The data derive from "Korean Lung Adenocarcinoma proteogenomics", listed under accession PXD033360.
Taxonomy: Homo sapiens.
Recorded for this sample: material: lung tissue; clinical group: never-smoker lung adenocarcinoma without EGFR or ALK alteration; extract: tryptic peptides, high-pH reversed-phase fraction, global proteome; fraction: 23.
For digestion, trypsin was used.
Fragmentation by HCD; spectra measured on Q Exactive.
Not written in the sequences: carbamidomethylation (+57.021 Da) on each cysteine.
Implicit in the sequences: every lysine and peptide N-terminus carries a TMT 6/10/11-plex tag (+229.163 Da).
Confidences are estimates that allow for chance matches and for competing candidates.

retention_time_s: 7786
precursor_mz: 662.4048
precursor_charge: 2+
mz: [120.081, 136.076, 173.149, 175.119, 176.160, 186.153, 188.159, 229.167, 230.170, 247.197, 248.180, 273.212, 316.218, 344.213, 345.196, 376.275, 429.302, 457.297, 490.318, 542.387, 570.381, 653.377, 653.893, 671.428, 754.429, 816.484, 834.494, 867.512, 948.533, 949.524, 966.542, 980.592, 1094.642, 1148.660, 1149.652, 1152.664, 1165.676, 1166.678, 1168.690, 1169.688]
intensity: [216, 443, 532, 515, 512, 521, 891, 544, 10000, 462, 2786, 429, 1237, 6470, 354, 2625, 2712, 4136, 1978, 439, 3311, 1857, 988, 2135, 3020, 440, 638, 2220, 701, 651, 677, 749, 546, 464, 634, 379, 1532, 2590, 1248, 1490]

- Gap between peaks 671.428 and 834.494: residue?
  Between the peaks lies a gap of 163.066, matching tyrosine (Y), for which the residue mass is 163.063.

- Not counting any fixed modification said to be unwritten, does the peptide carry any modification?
  The answer is no.

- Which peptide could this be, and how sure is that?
  NILTYNK (99%)

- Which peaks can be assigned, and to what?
  376.275 [y1 +K], 490.318 [y2 +N], 653.377 [y3 +Y], 754.429 [y4 +T], 867.512 [y5 +L], 980.592 [y6 +I], 344.213 [b1 +N], 457.297 [b2 +I], 570.381 [b3 +L], 671.428 [b4 +T], 834.494 [b5 +Y], 948.533 [b6 +N], 816.484 [b5-H2O], 316.218 [a1], 429.302 [a2], 542.387 [a3], 653.893 [prec-NH3++], 136.076 [immonium Y], 230.170 [intact tag]

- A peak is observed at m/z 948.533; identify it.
  At m/z 948.533 the ion is b6, which denotes the first 6 residues (NILTYN), charge 1+.

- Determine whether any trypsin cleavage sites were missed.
  No site was missed.

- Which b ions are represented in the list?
  b1, b2, b3, b4, b5 and b6.

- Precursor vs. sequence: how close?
  The calculated value is m/z 662.4055, and the resulting error is -1.0 ppm.